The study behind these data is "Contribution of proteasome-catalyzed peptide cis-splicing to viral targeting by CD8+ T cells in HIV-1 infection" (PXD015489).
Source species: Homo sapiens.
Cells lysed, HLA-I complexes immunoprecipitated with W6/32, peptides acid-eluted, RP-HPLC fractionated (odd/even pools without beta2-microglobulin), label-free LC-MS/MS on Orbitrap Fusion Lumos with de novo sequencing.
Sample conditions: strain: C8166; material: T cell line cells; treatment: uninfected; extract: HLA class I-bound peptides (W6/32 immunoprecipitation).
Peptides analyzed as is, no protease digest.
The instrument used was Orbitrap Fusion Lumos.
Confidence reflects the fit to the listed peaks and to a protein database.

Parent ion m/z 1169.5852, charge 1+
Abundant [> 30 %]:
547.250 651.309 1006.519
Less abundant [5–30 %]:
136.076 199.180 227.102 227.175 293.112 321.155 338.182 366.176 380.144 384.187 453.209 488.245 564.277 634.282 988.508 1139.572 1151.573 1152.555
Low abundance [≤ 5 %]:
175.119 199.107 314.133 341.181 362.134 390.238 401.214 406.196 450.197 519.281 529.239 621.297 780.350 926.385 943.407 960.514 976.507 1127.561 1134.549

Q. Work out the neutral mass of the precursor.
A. M = (m/z − 1.00728) × 1 = 1168.578 Da.

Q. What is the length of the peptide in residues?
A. A total of 9 residues.

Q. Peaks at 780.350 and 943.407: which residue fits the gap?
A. The spacing of 163.057 matches tyrosine (Y), whose residue mass is 163.063.

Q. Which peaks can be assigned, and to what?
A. 338.182 (y2); 564.277 (y4); 651.309 (y5); 780.350 (y6); 943.407 (y7); 227.175 (b2); 390.238 (b3); 519.281 (b4); 988.508 (b8); 547.250 (y4-NH3); 634.282 (y5-NH3); 926.385 (y7-NH3); 199.180 (a2); 960.514 (a8); 1151.573 (precursor-H2O); 1152.555 (precursor-NH3); 199.107 (PE-CO internal); 227.102 (PE internal); 293.112 (YE internal); 314.133 (ESP internal); 362.134 (YES-H2O internal); 380.144 (YES internal); 406.196 (LYE internal); 136.076 (Y immonium)

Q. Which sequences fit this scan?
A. LLYESPERY [99%]

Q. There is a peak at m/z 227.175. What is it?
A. The signal at m/z 227.175 corresponds to b2, namely the first 2 residues (LL), charge 1+.

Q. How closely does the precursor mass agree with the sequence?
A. The deviation from the calculated m/z of 1169.5837 is +1.3 ppm.

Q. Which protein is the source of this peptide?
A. Antigen peptide transporter 1 (TAP1, Q03518), residues 684 to 692.